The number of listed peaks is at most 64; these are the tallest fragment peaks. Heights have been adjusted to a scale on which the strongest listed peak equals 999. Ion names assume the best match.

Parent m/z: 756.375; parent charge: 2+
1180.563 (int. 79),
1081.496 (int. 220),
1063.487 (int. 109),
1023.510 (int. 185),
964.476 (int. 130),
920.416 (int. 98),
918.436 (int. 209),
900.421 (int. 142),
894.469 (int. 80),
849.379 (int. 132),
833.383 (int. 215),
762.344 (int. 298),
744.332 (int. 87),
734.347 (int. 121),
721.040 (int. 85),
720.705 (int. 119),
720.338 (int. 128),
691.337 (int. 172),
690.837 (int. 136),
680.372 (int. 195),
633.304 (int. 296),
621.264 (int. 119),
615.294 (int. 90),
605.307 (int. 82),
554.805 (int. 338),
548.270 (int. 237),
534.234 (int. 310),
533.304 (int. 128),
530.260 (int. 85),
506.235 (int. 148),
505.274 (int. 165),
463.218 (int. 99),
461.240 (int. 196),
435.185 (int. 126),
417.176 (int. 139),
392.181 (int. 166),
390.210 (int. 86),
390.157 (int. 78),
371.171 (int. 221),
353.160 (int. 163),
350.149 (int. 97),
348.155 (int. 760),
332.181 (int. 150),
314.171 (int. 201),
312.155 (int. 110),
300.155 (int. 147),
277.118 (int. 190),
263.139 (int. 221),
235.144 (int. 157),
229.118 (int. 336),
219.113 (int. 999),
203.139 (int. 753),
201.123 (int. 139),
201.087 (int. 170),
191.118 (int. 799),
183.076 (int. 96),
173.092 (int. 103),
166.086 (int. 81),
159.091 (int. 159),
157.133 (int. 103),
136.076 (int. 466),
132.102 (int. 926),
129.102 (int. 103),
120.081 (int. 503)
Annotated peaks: y1 +L 132.102; y2 +A 203.139; y3 +E 332.181; y8 964.476; b2 +AF 219.113; b3 +E 348.155; b4 +L 461.240; b5 +S 548.270; b8 +PSW 918.436; b9 +Y 1081.496; b10 +V 1180.563; y3-H2O 314.171; b5-H2O 530.260; b8-H2O 900.421; b9-H2O 1063.487; a2 191.118; int EA-CO 173.092; int EA-H2O 183.076; int EA 201.087; int LS 201.123; int VE 229.118; int YV-CO 235.144; int YV 263.139; int FE 277.118; int VEA 300.155; int WY 350.149; int PSW-H2O 353.160; int PSW 371.171; int YVE 392.181; int YVEA 463.218; int PSWY 534.234; int PSWYV 633.304; int PSWYVE 762.344; Imm-F 120.081; Imm-Y 136.076; Imm-W 159.091
Candidate: AFELSPSWYVEAL
Assignment confidence: confident
Modified residues: none; Molecular formula: C73H102N14O21; Calculated monoisotopic mass: 1510.7344 Da; Backbone bonds with an ion: 9 of 12; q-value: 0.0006; Measured neutral mass: 1510.735 Da; Termini: one end was not made by the enzyme; Residues the ladder does not order: A1-F2, P6-W8

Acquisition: Proteins were subjected to digestion with trypsin. Peptides were fragmented with HCD and the spectra were recorded on Q Exactive.